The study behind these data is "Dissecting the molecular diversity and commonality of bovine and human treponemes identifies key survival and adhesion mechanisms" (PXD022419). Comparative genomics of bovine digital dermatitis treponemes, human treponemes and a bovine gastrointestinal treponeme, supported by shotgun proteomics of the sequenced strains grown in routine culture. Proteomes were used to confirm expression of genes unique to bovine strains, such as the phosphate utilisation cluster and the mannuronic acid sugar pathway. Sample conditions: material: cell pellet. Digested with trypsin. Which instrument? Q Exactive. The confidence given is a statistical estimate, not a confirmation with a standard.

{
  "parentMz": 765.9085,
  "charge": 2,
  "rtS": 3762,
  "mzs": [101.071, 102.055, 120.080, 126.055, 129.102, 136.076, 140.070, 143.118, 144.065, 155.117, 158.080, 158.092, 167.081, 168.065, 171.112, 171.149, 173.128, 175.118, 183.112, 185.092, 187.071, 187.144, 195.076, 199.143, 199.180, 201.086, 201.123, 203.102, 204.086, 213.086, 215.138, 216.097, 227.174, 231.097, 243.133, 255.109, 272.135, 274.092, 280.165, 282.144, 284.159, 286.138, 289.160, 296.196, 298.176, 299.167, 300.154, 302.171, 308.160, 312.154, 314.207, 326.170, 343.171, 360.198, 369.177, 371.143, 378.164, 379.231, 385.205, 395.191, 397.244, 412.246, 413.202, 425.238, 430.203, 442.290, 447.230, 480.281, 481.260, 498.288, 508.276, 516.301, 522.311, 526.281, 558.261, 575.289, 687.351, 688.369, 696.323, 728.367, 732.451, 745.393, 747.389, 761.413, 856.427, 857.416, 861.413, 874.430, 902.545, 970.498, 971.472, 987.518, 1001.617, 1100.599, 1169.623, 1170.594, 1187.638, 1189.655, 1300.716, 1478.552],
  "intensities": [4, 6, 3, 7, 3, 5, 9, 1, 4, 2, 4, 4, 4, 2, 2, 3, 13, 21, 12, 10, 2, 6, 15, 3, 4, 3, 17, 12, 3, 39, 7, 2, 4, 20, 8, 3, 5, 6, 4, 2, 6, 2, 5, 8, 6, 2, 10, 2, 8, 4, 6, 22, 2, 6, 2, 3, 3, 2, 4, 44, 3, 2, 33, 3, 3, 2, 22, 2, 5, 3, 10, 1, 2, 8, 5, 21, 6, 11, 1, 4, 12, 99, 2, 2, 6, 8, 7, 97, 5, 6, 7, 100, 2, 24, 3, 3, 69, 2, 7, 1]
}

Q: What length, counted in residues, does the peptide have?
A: Residue count: 14.

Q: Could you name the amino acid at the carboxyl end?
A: Arginine [R].

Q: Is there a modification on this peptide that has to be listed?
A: No, none.

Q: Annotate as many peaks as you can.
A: 987.518 (y9) | 745.393 (y7) | 874.430 (y8) | 1187.638 (y11) | 213.086 (b2-H2O) | 413.202 (b4-H2O) | 1100.599 (y10) | 326.170 (b3-H2O) | 447.230 (y4) | 575.289 (y5) | 175.118 (y1) | 231.097 (b2) | 201.123 (internal-IS) | 173.128 (internal-IS-CO) | 183.112 (internal-IS-H2O) | 203.102 (a2) | 688.369 (y6) | 300.154 (internal-LEG) | 857.416 (y8-NH3) | 526.281 (b5-H2O) | 296.196 (internal-ISL-H2O) | 243.133 (internal-LE) | 1300.716 (y12) | 215.138 (internal-TI) | 856.427 (y8-H2O) | 102.055 (a1) | 360.198 (y3) | 187.144 (internal-TI-CO) | 284.159 (internal-TIS-H2O) | 970.498 (y9-NH3) | 314.207 (internal-ISL) | 558.261 (y5-NH3) | 272.135 (y2-NH3) | 289.160 (y2) | 158.092 (y1-NH3) | 101.071 (Imm-Q) | 728.367 (y7-NH3) | 227.174 (internal-LL) | 199.180 (internal-LL-CO) | 1169.623 (y11-H2O) | 430.203 (y4-NH3) | 1170.594 (y11-NH3) | 187.071 (internal-EG) | 302.171 (internal-TIS) | 343.171 (y3-NH3) | 216.097 (internal-QS) | 282.144 (internal-LEG-H2O) | 171.112 (internal-GL) | 143.118 (internal-GL-CO)

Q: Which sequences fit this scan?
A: ETISLLEGLQSANR
Reliability: 99%
Close rivals: nothing close

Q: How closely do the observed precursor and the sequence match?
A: The m/z calculates to 765.9097, so the error is -1.6 ppm.

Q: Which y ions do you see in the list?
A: y1, y2, y3, y4, y5, y6, y7, y8, y9, y10, y11 and y12.

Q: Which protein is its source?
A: Peptidase Do (HMPREF9195_00535, A0AA87NSB3, Treponema medium), residues 51 to 64.